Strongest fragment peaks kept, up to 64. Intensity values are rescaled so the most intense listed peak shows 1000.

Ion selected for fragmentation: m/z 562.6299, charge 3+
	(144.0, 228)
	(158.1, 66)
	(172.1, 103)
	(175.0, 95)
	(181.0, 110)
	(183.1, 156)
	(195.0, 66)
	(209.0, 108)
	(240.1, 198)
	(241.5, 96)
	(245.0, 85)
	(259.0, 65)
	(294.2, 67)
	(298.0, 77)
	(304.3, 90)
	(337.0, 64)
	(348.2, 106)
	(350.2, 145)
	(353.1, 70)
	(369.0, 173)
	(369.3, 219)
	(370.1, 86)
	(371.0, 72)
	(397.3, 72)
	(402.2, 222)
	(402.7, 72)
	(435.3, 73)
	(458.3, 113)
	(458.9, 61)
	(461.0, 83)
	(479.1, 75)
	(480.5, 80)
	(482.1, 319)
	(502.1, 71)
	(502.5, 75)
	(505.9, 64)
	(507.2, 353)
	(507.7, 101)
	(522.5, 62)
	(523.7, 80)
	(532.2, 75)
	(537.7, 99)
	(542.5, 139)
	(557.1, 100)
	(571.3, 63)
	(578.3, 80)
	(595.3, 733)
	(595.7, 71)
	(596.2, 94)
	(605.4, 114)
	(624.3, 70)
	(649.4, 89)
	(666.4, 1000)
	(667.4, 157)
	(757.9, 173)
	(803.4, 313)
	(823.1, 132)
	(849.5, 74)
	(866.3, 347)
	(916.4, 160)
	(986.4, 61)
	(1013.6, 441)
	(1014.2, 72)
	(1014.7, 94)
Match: [+43.0058]-QDEEKPLHALLHGR, probability 90%
Modified residues: carbamylation on the N-terminus | Explained intensity: 54% | Bond coverage: 10 of 13 | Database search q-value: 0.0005 | Precursor neutral mass: 1684.868 Da
Identified fragments:
175.0 → y1
369.3 → y3
482.1 → y4
241.5 → y4++
595.3 → y5
666.4 → y6
803.4 → y7
916.4 → y8
458.9 → y8++
1013.6 → y9
507.2 → y9++
571.3 → y10++
757.9 → y13++
172.1 → b1
158.1 → y1-NH3
578.3 → y5-NH3
649.4 → y6-NH3
259.0 → a2
144.0 → a1 or b2++
402.2 → y7++ or b10+++
667.4 → y6 M+1

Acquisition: Digestion: trypsin. Fragmentation: HCD. Low-resolution MS/MS; allow 0.5 m/z on fragment masses.